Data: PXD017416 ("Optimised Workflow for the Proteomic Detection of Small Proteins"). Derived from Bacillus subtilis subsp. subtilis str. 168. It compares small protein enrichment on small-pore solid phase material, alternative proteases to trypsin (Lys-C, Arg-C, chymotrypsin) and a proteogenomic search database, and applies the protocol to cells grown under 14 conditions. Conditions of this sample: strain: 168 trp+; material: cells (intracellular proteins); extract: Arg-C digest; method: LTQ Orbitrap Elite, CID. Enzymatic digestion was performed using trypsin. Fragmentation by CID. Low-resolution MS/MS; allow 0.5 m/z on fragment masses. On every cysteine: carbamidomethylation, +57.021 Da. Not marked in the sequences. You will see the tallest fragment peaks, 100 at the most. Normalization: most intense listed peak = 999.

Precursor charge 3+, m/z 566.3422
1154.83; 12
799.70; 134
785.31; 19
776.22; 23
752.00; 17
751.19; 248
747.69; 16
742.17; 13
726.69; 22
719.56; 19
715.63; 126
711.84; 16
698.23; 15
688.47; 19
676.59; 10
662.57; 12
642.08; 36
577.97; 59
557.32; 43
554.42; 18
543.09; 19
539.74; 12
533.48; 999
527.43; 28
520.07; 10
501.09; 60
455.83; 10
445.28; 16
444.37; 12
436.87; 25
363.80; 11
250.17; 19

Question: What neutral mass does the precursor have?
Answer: The expression (m/z − 1.00728) × 3 evaluates to 1696.005 Da.

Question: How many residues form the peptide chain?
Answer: Number of residues: 17.

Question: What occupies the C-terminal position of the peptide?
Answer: Lysine (K).

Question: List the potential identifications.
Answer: VPAFKPGKALKDAVAGK [confident, 99%]

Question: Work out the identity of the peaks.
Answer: 436.87 (y9(2+)), 527.43 (y16-H2O(3+)), 533.48 (y16(3+)), 577.97 (y12(2+)), 642.08 (y13(2+)), 715.63 (y14(2+)), 751.19 (y15(2+)), 776.22 (b16(2+)), 799.70 (y16(2+))

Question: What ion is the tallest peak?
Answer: Assignment for m/z 533.48: y16(3+), i.e. the last 16 residues (PAFKPGKALKDAVAGK), charge 3+.